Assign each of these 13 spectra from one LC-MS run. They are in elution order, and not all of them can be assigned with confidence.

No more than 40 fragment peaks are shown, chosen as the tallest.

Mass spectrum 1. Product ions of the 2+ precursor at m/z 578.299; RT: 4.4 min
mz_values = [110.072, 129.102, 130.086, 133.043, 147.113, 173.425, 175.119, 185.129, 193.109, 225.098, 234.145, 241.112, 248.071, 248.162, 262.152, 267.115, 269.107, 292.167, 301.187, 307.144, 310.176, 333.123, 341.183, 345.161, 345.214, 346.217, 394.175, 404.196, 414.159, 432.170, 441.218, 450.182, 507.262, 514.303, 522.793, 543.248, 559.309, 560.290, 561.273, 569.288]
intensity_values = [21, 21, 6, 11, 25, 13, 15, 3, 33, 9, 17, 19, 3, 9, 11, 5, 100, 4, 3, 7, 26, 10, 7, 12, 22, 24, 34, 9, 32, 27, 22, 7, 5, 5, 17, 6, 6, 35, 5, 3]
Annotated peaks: no ion series assigned
Peptide: no confident match

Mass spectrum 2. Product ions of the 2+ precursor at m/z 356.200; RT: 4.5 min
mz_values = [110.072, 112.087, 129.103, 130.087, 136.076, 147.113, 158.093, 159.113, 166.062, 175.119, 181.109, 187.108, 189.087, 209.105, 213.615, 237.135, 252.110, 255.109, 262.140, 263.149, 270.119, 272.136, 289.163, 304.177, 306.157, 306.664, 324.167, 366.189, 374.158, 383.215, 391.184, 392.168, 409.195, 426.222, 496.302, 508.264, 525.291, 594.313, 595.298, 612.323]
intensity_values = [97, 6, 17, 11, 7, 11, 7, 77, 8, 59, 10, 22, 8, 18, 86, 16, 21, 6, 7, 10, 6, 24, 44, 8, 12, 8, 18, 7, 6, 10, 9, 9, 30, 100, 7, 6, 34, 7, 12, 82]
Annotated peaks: no ion series assigned
Peptide: none found

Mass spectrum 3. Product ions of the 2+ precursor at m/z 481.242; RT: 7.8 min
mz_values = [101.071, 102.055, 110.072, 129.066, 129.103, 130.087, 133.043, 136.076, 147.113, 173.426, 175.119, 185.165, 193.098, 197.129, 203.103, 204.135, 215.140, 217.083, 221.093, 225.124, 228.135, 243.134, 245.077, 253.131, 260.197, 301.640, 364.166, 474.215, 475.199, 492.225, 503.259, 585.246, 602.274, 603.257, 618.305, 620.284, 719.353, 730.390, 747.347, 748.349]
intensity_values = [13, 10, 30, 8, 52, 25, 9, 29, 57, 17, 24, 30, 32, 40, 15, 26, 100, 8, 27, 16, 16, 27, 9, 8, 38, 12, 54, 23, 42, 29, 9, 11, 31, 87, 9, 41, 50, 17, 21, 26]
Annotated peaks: y1 +K 147.113; y2 +G 204.135; y3 +C[+57.0215] 364.166; y4 +Q 492.225; y5 +Q 620.284; y6 +V 719.353; b2 +EL 243.134; y1-18 129.103; y1-17 130.087; y4-18 474.215; y4-17 475.199; y5-17 603.257; b2-18 225.124; a1 102.055; a2 215.140; int VQ 228.135; Q immonium 101.071; C(cam) immonium 133.043
Peptide: ELVQQC[+57.0215]GK (confidence 0.98)

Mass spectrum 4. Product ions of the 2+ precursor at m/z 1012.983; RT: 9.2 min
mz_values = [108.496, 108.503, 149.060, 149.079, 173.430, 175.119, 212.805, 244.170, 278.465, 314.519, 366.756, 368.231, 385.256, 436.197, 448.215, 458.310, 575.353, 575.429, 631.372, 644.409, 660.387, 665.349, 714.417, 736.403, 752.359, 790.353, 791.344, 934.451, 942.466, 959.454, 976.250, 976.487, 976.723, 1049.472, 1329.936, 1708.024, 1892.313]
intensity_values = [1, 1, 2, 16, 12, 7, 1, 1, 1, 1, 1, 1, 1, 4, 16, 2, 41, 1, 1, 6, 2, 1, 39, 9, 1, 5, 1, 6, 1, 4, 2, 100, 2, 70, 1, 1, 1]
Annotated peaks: no ion series assigned
Peptide: unassigned

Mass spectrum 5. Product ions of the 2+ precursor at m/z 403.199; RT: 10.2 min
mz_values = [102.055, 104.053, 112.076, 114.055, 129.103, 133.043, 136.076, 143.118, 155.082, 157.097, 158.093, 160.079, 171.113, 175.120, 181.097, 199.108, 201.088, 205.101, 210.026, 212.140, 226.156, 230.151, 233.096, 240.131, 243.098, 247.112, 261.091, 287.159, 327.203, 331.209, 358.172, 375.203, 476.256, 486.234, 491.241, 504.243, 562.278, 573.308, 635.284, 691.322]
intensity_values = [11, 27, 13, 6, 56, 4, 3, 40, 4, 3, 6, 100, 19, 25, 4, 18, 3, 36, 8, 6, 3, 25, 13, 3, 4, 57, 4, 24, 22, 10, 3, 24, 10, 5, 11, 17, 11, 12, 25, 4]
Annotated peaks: no ion series assigned
Peptide: unknown

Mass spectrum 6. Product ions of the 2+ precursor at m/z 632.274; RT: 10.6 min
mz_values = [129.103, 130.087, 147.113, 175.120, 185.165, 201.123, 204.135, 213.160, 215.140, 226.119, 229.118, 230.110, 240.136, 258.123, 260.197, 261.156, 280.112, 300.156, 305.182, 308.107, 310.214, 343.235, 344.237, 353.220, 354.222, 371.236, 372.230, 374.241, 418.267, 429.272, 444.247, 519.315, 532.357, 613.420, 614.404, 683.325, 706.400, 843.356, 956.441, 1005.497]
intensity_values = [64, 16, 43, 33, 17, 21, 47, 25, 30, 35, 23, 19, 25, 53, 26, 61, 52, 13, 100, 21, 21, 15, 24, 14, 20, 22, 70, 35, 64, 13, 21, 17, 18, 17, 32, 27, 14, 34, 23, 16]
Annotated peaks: y1 +R 175.120; y6 683.325; y7 +C[+57.0215] 843.356; y8 +L 956.441; b2 +C[+57.0215]F 308.107; a2 280.112
Peptide: C[+57.0215]FLC[+57.0215]GQEGHR (confidence 0.75)

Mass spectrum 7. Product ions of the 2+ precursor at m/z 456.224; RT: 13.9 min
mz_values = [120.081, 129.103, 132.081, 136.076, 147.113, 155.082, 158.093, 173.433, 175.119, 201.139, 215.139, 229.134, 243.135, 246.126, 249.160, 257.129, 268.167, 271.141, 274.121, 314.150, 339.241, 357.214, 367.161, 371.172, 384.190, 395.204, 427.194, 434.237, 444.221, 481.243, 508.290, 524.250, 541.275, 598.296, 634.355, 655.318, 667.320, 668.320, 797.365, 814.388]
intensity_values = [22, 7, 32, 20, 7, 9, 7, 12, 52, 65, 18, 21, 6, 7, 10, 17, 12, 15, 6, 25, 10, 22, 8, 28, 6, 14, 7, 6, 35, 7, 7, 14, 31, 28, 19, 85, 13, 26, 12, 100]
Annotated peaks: no ion series assigned
Peptide: no peptide assigned

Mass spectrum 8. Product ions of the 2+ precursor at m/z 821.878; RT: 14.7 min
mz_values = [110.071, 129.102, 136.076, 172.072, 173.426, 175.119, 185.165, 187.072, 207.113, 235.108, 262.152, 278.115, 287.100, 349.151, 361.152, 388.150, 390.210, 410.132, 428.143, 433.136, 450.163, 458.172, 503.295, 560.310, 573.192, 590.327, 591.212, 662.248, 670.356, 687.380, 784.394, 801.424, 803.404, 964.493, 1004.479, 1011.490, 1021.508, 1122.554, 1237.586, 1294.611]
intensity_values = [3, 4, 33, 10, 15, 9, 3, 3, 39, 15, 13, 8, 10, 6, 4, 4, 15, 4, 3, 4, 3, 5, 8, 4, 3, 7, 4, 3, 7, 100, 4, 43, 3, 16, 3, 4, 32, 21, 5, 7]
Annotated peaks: no ion series assigned
Peptide: unassigned

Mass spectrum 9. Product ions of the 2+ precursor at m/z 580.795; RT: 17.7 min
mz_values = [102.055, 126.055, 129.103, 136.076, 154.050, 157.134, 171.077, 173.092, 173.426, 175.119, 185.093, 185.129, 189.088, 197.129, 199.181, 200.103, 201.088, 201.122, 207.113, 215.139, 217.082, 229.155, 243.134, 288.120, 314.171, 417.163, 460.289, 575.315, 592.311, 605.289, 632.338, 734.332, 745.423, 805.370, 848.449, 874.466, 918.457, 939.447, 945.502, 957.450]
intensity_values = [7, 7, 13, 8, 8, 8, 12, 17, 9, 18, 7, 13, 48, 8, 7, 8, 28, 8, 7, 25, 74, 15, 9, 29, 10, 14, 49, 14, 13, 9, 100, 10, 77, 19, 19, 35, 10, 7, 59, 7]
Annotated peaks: y1 +R 175.119; y5 605.289; y6 +E 734.332; y7 +A 805.370; y8 +I 918.457; b2 +EI 243.134; a1 102.055; a2 215.139
Peptide: EIIAEVDTDR (confidence 0.90)

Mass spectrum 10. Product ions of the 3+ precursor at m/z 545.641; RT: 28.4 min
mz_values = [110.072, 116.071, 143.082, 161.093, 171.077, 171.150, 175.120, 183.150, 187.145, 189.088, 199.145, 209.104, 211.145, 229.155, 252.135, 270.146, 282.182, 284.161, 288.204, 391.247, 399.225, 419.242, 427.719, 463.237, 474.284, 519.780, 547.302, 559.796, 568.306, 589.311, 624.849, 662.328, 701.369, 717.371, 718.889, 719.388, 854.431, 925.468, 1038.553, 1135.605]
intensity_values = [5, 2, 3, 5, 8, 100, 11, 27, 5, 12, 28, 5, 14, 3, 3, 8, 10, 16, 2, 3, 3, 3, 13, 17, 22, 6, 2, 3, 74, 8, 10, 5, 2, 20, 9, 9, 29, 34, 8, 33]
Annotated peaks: no ion series assigned
Peptide: not identified

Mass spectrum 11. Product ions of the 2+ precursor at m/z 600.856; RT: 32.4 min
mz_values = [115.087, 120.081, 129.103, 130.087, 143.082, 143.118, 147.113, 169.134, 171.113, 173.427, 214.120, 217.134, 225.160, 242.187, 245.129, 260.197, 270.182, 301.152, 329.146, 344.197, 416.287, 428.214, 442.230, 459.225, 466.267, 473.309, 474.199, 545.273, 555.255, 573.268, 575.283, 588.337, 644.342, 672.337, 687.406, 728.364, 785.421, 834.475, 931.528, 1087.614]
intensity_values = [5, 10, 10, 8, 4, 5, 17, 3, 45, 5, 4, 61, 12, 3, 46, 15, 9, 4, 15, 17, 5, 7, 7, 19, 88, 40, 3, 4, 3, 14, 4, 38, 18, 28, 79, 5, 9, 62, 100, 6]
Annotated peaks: no ion series assigned
Peptide: unknown

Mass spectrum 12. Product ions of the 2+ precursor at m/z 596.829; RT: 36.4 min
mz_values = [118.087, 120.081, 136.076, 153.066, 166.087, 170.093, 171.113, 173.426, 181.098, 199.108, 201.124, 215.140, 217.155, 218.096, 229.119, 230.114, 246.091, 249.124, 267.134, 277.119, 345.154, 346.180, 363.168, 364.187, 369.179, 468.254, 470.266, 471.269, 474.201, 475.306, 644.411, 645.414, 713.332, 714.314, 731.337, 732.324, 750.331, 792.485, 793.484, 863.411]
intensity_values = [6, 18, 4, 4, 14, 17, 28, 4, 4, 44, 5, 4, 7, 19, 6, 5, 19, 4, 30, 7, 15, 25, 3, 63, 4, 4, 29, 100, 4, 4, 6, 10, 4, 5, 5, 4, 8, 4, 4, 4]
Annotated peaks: no ion series assigned
Peptide: no confident match

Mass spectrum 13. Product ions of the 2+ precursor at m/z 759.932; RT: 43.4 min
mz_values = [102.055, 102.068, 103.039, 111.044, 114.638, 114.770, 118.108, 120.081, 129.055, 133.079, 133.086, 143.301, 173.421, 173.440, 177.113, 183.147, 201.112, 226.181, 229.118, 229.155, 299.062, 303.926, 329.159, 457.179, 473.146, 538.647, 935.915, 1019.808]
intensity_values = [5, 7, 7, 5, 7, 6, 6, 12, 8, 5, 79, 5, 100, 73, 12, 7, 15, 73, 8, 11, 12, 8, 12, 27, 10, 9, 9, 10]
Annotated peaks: no ion series assigned
Peptide: unidentified

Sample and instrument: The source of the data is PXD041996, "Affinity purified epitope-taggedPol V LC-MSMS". Biological source: Arabidopsis thaliana. Experimental condition: strain: T87 cell line; material: cultured cells; genotype: stably expressing 3xFLAG-10xHis-NRPE1 and GFP; extract: anti-FLAG affinity purified Pol V complex; medium: JPL3 medium. Cleavage enzyme: trypsin. The instrument in this experiment was Q Exactive; ions were fragmented by HCD.